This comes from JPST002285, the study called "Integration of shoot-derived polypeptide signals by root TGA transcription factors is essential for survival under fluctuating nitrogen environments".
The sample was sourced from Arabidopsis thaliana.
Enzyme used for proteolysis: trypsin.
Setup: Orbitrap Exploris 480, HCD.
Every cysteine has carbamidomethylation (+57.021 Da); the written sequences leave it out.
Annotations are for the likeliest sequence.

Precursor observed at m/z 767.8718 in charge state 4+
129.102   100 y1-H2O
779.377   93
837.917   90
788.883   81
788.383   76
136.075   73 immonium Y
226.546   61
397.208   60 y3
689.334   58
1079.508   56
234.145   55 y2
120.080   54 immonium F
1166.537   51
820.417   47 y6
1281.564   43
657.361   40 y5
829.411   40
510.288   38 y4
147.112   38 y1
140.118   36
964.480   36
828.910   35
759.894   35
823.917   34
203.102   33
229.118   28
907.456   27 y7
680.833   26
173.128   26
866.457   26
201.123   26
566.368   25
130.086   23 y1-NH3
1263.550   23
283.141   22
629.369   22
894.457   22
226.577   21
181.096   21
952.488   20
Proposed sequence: NGELEQDYKNTLPVLDSDESYFLYSK selected as M+1 (0.65) / N[Deamidated]GELEQDYKNTLPVLDSDESYFLYSK (0.20) / something unlisted (0.15)
Neutral mass: 3067.458 Da (M+1 peak)